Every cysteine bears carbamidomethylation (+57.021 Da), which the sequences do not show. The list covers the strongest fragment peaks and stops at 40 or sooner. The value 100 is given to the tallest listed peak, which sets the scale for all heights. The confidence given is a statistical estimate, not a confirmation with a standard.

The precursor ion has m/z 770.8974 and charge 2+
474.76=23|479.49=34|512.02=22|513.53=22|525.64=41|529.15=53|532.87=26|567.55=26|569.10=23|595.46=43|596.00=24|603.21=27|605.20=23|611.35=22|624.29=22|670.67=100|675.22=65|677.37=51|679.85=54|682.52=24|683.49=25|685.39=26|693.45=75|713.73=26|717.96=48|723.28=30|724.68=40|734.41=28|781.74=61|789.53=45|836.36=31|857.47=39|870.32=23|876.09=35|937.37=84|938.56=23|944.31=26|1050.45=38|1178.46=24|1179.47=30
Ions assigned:
* 937.37 = y8+
* 525.64 = y9++
* 1050.45 = y9+
* 836.36 = y7+
* 723.28 = y6+
* 1178.46 = y10+
* 938.56 = y8+ M+1
Top hit: YAQQLTLEGHQPR
Assignment confidence: high, 98%
Modified residues: none
Elemental formula: C67H105N21O21
Theoretical neutral mass: 1539.7794 Da
Share of listed intensity explained: 18%
Cleavages seen: 5 of 12
Source protein: Glycoside hydrolase, family 57 (Tery_2345, Q112K9)
Residues: 59-71
Species: Trichodesmium erythraeum
Neutral mass: 1539.780 Da
Order not fixed by the main ion series: Y1-Q3, E8-R13

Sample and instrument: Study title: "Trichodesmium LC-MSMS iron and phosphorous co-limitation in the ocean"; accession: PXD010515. Sample species: Trichodesmium erythraeum IMS101. Conditions of this sample: strain: IMS101. The proteins underwent trypsin digestion. MS used: Orbitrap Fusion. The fragment scans are low resolution (about ±0.5 m/z).